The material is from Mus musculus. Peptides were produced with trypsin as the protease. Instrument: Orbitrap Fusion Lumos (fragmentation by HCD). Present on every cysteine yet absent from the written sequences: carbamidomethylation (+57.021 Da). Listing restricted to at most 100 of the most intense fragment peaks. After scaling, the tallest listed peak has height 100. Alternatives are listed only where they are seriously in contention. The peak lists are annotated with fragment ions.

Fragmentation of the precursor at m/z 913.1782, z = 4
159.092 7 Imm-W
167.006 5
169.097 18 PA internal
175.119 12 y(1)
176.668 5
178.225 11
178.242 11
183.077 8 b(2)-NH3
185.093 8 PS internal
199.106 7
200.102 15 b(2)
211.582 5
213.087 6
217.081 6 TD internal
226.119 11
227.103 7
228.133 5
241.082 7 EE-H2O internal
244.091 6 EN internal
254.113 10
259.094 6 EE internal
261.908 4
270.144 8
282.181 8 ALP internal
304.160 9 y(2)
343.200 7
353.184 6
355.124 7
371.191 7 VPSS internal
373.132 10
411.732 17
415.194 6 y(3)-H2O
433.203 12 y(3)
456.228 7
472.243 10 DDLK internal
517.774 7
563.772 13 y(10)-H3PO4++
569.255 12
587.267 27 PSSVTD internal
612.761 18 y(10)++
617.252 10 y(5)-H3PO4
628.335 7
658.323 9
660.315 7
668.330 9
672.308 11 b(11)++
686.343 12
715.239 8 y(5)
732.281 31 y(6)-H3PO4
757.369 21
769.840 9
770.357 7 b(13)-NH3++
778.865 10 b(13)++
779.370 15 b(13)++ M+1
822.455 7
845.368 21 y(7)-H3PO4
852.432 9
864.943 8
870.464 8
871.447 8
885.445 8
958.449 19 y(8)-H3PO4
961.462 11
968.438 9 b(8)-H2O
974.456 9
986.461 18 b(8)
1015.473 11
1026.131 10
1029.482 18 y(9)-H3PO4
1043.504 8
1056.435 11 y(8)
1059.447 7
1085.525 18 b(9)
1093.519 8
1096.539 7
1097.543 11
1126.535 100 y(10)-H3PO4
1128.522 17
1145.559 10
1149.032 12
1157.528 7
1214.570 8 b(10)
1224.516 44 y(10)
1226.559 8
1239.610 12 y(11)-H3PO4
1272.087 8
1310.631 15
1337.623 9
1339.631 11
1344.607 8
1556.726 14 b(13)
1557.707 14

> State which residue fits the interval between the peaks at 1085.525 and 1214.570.
The gap amounts to 129.045; the matching residue is glutamate (E) at residue mass 129.043.

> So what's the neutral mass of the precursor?
The m/z less the proton mass (1.00728), all multiplied by 4, is 3648.684 Da.

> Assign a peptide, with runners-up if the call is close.
AQEDDLKWVEENVPSSVTDVALPALLDS(+79.97)DEER [almost certain]

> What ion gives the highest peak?
The peak at m/z 1126.535 comes from y(10)-H3PO4, that is, the last 10 residues (PALLDSDEER), charge 1+ after loss of phosphoric acid.